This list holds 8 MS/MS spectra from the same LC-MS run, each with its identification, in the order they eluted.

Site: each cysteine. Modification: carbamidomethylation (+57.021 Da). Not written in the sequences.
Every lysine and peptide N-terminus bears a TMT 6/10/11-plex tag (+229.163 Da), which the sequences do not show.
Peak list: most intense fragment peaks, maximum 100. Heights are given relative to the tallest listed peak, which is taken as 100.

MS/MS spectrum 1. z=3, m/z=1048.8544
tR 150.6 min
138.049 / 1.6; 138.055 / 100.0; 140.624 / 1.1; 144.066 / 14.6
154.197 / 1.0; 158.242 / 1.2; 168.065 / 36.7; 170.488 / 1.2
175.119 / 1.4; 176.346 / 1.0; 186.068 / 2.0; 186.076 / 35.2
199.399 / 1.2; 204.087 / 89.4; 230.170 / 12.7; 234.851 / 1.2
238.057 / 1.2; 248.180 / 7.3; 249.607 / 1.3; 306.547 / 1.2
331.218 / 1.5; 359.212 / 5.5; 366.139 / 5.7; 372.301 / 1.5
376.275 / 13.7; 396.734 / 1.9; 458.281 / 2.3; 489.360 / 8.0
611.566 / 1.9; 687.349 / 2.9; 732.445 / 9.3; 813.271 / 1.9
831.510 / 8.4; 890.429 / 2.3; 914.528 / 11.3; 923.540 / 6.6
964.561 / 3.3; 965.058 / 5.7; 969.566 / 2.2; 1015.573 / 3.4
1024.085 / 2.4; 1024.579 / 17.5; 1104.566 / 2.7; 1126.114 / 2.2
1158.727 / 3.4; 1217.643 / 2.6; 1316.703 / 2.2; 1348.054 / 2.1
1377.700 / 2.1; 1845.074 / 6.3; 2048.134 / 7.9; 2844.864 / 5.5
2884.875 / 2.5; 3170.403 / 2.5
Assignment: EVN[Glycan:HexNAc4Hex3]DTLLVNELK with an M+1 precursor [0.90]
Peak labels: 138.055 [HexNAc fragment], 204.087 [HexNAc], 168.065 [HexNAc-2H2O], 186.076 [HexNAc-H2O], 1024.579 [Y1^2], 144.066 [HexNAc fragment], 376.275 [y1], 230.170 [whole tag], 732.445 [y4], 831.510 [y5], 489.360 [y2], 2048.134 [Y1], 1845.074 [Y0], 366.139 [HexHexNAc], 359.212 [b1], 1158.727 [y8], 687.349 [b4], 458.281 [b2], 1126.114 [Y2^2], 331.218 [a1]

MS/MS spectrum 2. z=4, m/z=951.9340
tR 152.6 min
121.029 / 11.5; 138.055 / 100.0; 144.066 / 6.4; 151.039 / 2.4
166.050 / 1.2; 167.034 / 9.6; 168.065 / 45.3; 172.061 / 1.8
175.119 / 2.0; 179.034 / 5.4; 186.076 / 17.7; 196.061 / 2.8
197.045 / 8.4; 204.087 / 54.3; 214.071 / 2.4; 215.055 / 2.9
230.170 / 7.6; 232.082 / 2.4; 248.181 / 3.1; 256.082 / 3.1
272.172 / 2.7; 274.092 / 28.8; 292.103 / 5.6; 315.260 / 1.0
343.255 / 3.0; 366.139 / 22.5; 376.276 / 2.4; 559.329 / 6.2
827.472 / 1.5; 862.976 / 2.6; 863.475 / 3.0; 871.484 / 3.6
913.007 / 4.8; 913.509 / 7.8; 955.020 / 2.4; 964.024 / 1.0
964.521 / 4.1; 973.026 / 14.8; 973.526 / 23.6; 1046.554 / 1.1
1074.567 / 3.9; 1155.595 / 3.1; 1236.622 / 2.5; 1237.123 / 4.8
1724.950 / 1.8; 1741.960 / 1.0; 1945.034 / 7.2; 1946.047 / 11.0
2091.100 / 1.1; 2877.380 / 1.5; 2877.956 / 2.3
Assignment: ITDIENGSLANIPR plus an N-glycan near 2061 Da; its composition is open, taking the precursor as the M+2 isotope peak [0.90]
Peak labels: 138.055 [HexNAc fragment], 204.087 [HexNAc], 168.065 [HexNAc-2H2O], 973.526 [Y1^2+i], 366.139 [HexHexNAc], 186.076 [HexNAc-H2O], 973.026 [Y1^2], 1946.047 [Y1+i], 230.170 [whole tag], 1945.034 [Y1], 144.066 [HexNAc fragment], 559.329 [b3], 1237.123 [Y4^2+i], 1074.567 [Y2^2], 871.484 [Y0^2], 343.255 [b1], 272.172 [y2], 1236.622 [Y4^2], 175.119 [y1], 827.472 [y8], 2091.100 [Y1+Fuc], 1741.960 [Y0], 315.260 [a1]

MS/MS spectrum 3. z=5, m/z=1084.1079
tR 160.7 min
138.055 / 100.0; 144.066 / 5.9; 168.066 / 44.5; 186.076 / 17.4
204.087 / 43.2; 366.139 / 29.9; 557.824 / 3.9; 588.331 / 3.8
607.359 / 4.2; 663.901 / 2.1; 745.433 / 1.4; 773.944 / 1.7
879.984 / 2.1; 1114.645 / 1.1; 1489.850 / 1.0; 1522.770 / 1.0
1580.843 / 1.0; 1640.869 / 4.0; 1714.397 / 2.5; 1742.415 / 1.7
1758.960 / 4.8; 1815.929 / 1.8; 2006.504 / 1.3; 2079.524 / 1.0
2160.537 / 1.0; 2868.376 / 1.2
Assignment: RSDSVILNVLYGPDAPTISPLNTSYR carrying about 2337 Da of N-glycan of unsettled composition, taking the precursor as the M+2 isotope peak [0.90]
Peak labels: 138.055 [HexNAc fragment], 168.066 [HexNAc-2H2O], 204.087 [HexNAc], 366.139 [HexHexNAc], 186.076 [HexNAc-H2O], 144.066 [HexNAc fragment], 1758.960 [b14], 607.359 [b9^2], 1640.869 [Y1^2], 557.824 [b8^2], 588.331 [b3], 879.984 [b14^2], 663.901 [b10^2], 1742.415 [Y2^2], 773.944 [b12^2], 745.433 [b11^2], 1114.645 [b8], 1489.850 [b11]

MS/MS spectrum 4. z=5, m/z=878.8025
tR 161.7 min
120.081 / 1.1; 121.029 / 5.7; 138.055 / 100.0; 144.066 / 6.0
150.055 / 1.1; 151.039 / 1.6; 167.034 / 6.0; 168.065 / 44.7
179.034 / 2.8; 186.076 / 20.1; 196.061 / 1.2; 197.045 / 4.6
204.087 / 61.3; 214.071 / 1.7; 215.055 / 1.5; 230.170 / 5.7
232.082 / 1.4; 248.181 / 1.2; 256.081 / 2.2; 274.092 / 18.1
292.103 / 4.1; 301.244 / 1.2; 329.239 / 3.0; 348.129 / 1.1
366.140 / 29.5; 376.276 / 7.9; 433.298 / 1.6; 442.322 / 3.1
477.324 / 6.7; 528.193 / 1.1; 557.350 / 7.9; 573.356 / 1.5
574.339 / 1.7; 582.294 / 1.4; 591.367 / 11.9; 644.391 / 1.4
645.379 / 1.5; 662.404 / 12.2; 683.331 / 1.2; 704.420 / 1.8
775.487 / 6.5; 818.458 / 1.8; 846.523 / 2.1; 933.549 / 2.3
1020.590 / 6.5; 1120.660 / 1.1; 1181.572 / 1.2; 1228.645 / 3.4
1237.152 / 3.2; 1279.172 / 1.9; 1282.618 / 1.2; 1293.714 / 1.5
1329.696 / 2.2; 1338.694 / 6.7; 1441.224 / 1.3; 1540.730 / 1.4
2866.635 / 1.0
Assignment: VIDFNCTTSSVSSALANTK, glycosylated (about 1915 Da of glycan, composition uncertain), taking the precursor as the M+2 isotope peak [0.90]
Peak labels: 138.055 [HexNAc fragment], 204.087 [HexNAc], 168.065 [HexNAc-2H2O], 366.140 [HexHexNAc], 186.076 [HexNAc-H2O], 662.404 [y4], 591.367 [y3], 376.276 [y1], 557.350 [b3], 1338.694 [Y1^2], 477.324 [y2], 1020.590 [y8], 775.487 [y5], 144.066 [HexNAc fragment], 230.170 [whole tag], 1237.152 [Y0^2], 442.322 [b2], 329.239 [b1], 933.549 [y7], 846.523 [y6], 818.458 [b5], 704.420 [b4], 574.339 [y3-NH3], 1293.714 [y11], 573.356 [y3-H2O], 645.379 [y4-NH3], 644.391 [y4-H2O], 301.244 [a1], 120.081 [imm F], 528.193 [Hex2HexNAc]

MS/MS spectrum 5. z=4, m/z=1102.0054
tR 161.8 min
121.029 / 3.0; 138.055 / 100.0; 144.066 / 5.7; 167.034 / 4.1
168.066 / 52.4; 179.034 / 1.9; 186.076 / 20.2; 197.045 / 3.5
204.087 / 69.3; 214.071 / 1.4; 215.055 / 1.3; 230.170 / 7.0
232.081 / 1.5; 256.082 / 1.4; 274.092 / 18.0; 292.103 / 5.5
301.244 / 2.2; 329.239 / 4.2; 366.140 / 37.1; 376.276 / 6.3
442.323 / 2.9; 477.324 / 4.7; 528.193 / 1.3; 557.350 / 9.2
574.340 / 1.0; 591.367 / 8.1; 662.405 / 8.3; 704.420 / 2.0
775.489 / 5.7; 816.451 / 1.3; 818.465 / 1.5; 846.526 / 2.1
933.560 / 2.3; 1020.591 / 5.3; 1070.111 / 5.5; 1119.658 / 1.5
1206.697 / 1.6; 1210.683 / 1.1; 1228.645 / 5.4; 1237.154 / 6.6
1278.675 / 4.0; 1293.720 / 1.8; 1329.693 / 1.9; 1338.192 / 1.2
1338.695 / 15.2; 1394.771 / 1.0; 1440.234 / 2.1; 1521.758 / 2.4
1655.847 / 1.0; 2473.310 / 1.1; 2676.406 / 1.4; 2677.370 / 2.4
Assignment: VIDFNCTTSSVSSALANTK, glycosylated (about 1931 Da of glycan, composition uncertain), taking the precursor as the M+1 isotope peak [0.90]
Peak labels: 138.055 [HexNAc fragment], 204.087 [HexNAc], 168.066 [HexNAc-2H2O], 366.140 [HexHexNAc], 186.076 [HexNAc-H2O], 1338.695 [Y1^2], 557.350 [b3], 662.405 [y4], 591.367 [y3], 230.170 [whole tag], 1237.154 [Y0^2], 376.276 [y1], 144.066 [HexNAc fragment], 775.489 [y5], 1020.591 [y8], 477.324 [y2], 329.239 [b1], 442.323 [b2], 933.560 [y7], 301.244 [a1], 1440.234 [Y2^2], 846.526 [y6], 704.420 [b4], 1293.720 [y11], 1206.697 [y10], 1119.658 [y9], 818.465 [b5], 2676.406 [Y1], 528.193 [Hex2HexNAc], 2473.310 [Y0], 574.340 [y3-NH3], 1655.847 [y14], 1394.771 [y12]

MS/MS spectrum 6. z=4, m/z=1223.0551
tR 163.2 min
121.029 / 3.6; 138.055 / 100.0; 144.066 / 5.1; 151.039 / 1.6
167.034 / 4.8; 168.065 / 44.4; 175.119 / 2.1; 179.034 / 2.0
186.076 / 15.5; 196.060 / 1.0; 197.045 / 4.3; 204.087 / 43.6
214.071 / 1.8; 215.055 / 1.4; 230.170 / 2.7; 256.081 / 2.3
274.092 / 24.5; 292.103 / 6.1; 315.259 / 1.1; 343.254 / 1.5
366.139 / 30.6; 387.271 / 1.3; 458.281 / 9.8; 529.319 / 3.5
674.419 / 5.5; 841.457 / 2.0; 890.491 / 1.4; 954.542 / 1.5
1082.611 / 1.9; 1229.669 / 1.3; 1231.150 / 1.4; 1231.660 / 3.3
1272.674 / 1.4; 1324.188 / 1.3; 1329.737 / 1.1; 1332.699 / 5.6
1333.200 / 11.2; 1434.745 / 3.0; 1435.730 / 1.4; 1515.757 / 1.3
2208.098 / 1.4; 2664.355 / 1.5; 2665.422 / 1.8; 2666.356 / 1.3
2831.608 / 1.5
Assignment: LDAPTNLQFVNETDSTVLVR plus an N-glycan near 2426 Da; its composition is open, taking the precursor as the M+2 isotope peak [0.90]
Peak labels: 138.055 [HexNAc fragment], 168.065 [HexNAc-2H2O], 204.087 [HexNAc], 366.139 [HexHexNAc], 186.076 [HexNAc-H2O], 1333.200 [Y1^2+i], 458.281 [b2], 1332.699 [Y1^2], 674.419 [y6], 144.066 [HexNAc fragment], 529.319 [b3], 1231.660 [Y0^2+i], 230.170 [whole tag], 175.119 [y1], 841.457 [b6], 1082.611 [b8], 343.254 [b1], 954.542 [b7], 2664.355 [Y1], 890.491 [y8], 1231.150 [Y0^2], 387.271 [y3], 1229.669 [b9], 315.259 [a1]

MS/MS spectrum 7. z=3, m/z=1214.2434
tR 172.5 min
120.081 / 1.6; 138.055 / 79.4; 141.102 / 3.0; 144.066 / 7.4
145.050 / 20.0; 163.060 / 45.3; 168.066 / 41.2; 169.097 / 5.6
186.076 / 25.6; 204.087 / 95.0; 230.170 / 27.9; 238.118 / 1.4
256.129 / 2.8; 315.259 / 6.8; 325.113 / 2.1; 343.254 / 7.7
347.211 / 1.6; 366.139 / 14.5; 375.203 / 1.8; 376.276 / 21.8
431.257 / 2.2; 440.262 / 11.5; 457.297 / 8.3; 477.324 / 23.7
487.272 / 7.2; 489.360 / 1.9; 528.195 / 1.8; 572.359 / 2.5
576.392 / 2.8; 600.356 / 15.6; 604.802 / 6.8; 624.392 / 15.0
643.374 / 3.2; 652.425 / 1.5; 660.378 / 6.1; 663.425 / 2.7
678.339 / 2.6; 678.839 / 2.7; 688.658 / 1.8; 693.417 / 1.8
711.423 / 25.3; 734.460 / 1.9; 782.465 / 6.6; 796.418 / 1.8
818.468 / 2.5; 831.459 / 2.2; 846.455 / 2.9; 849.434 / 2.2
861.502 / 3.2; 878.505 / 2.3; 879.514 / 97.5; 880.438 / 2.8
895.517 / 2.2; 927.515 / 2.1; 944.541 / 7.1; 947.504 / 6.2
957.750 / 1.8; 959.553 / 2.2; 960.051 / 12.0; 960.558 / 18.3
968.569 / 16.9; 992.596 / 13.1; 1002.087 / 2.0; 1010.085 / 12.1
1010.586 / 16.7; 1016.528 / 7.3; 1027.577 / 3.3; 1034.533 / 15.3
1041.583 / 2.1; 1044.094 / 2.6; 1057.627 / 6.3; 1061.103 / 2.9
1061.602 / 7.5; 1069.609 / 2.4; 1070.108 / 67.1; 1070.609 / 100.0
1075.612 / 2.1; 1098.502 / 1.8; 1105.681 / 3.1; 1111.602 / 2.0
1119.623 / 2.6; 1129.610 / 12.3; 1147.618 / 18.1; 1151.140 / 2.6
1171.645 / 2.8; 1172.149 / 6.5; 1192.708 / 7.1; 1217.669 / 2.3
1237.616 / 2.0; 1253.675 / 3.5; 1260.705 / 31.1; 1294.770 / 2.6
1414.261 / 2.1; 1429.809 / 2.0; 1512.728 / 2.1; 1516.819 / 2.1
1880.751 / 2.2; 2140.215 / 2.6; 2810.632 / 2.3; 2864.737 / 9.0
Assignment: LN[Glycan:HexNAc2Hex8]WTSLLPASFTK with an M+2 precursor [0.90]
Peak labels: 1070.609 [Y1^2+i], 879.514 [y6], 204.087 [HexNAc], 138.055 [HexNAc fragment], 1070.108 [Y1^2], 168.066 [HexNAc-2H2O], 230.170 [whole tag], 186.076 [HexNAc-H2O], 711.423 [y4], 477.324 [y2], 376.276 [y1], 968.569 [Y0^2], 624.392 [y3], 366.139 [HexHexNAc], 992.596 [y7], 440.262 [y6^2], 457.297 [b2], 343.254 [b1], 144.066 [HexNAc fragment], 944.541 [b6], 1192.708 [y9], 315.259 [a1], 782.465 [y5], 1172.149 [Y2^2+i], 1057.627 [b7], 169.097 [int(PA)], 643.374 [b3], 861.502 [y6-H2O], 1105.681 [y8], 141.102 [int(PA-CO)], 1171.645 [Y2^2], 256.129 [int(PAS)], 431.257 [y6-H2O^2], 831.459 [b5], 927.515 [b6-NH3], 528.195 [Hex2HexNAc], 693.417 [y4-H2O], 120.081 [imm F], 347.211 [y4-H2O^2], 238.118 [int(PAS-H2O)]

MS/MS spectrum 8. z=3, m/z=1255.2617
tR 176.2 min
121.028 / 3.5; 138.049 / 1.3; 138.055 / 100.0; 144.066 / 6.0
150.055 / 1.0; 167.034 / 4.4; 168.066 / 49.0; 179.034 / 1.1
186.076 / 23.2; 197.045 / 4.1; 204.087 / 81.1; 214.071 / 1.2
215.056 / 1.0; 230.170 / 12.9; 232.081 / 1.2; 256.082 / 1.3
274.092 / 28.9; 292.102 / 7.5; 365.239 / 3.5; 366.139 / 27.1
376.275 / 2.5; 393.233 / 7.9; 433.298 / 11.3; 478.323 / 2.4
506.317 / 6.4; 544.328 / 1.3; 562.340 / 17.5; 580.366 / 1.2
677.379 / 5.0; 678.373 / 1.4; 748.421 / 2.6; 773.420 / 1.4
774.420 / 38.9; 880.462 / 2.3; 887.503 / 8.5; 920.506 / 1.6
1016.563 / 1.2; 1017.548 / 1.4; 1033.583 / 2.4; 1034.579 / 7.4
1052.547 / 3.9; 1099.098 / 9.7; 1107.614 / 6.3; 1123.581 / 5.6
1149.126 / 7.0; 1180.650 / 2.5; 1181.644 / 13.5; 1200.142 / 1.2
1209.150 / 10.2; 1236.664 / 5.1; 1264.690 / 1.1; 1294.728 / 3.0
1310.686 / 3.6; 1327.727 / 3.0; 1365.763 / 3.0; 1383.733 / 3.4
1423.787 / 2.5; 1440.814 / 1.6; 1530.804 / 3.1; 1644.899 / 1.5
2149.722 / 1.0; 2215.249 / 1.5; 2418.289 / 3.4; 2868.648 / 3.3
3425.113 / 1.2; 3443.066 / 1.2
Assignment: YLGN[Glycan:HexNAc3Hex4NeuAc1]ATAIFFLPDEGK with an M+1 precursor [0.90]
Peak labels: 138.055 [HexNAc fragment], 204.087 [HexNAc], 168.066 [HexNAc-2H2O], 774.420 [y5], 274.092 [NeuAc-H2O], 366.139 [HexHexNAc], 186.076 [HexNAc-H2O], 562.340 [y3], 1181.644 [y8], 230.170 [whole tag], 433.298 [y2], 1209.150 [Y1^2], 887.503 [y6], 393.233 [b1], 292.102 [NeuAc], 1034.579 [y7], 506.317 [b2], 1107.614 [Y0^2], 144.066 [HexNAc fragment], 677.379 [b4], 1310.686 [b10-NH3], 365.239 [a1], 1327.727 [b10], 1365.763 [y10], 1294.728 [y9], 748.421 [b5], 1423.787 [b11-NH3], 1180.650 [b9], 376.275 [y1], 478.323 [a2], 1033.583 [b8], 920.506 [b7], 1440.814 [b11], 1017.548 [y7-NH3], 544.328 [y3-H2O], 1016.563 [b8-NH3]

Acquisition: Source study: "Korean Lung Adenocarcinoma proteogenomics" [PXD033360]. Biological source: Homo sapiens. Digest: trypsin. MS2 spectra: HCD, acquired on Q Exactive.